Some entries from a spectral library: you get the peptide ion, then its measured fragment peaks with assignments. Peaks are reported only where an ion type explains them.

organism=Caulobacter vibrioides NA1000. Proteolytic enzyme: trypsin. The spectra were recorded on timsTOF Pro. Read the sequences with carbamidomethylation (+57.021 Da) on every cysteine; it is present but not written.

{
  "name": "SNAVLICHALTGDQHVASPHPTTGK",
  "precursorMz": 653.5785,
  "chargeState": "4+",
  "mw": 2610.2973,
  "peak_list": {"202.086": [3, "b(2)"], "305.178": [6, "y(3)"], "372.187": [4, "b(4)"], "503.281": [12, "y(5)"], "566.298": [5, "y(11) 2+"], "618.640": [4, "y(18) 3+"], "619.312": [8, "b(12) 2+"], "630.319": [11, "y(12) 2+"], "716.346": [4, "y(14) 2+"], "732.351": [4, "b(14)-NH3 2+"], "737.394": [6, "y(7)"], "780.395": [25, "y(22) 3+"], "823.415": [9, "y(16) 2+"], "858.942": [5, "b(16) 2+"], "895.460": [16, "b(8)"], "966.482": [4, "b(9)"], "1241.637": [12, "y(12)-H2O"], "1532.746": [14, "y(15)"], "1853.927": [11, "y(18)"], "2013.953": [15, "y(19)"], "2222.082": [6, "y(21)-H2O"], "2240.114": [100, "y(21)"], "2410.218": [63, "y(23)"]}
}
Confidence: near certain

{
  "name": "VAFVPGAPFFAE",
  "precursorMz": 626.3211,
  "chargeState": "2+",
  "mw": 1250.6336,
  "peak_list": {"219.096": [7, "y(2)"], "318.176": [51, "b(3)"], "373.186": [8, "int GAPF"], "392.194": [31, "int PFF"], "417.252": [22, "b(4)"], "463.231": [15, "int APFF"], "514.298": [6, "b(5)"], "592.285": [23, "y(5)-H2O"], "610.287": [81, "y(5)"], "617.306": [34, "int PGAPFF"], "642.360": [71, "b(7)"], "739.422": [8, "b(8)"], "817.388": [6, "y(8)-H2O"], "818.396": [6, "y(8)-H2O isotope"], "835.398": [100, "y(8)"], "886.482": [15, "b(9)"], "934.480": [20, "y(9)"], "1033.560": [6, "b(10)"]}
}
Confidence: near certain

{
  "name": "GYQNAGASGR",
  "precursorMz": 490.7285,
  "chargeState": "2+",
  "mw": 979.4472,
  "peak_list": {"232.143": [4, "y(2)"], "319.173": [11, "y(3)"], "349.155": [5, "b(3)"], "390.210": [11, "y(4)"], "430.205": [5, "y(5)-NH3"], "447.230": [99, "y(5)"], "453.209": [2, "y(9)-H2O 2+"], "453.705": [3, "y(9)-NH3 2+"], "462.224": [2, "y(9) 2+"], "517.203": [4, "b(5)-NH3"], "518.266": [51, "y(6)"], "534.231": [17, "b(5)"], "615.282": [18, "y(7)-NH3"], "632.308": [100, "y(7)"], "742.361": [19, "y(8)-H2O"], "743.344": [36, "y(8)-NH3"], "760.367": [59, "y(8)"]}
}
Confidence: near certain

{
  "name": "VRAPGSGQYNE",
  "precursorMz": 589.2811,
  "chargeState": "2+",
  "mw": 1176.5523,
  "peak_list": {"245.075": [5, "y(2)-NH3"], "262.100": [17, "y(2)"], "327.210": [12, "b(3)"], "408.135": [4, "y(3)-NH3"], "425.165": [9, "y(3)"], "450.224": [7, "b(9)-NH3 2+"], "458.734": [19, "b(9) 2+"], "481.281": [17, "b(5)"], "515.759": [10, "b(10) 2+"], "568.320": [15, "b(6)"], "580.777": [17, "prec-NH3 2+"], "625.337": [22, "b(7)"], "725.402": [5, "a(8)"], "753.397": [100, "b(8)"], "851.353": [21, "y(8)"], "916.460": [64, "b(9)"]}
}
Confidence: near certain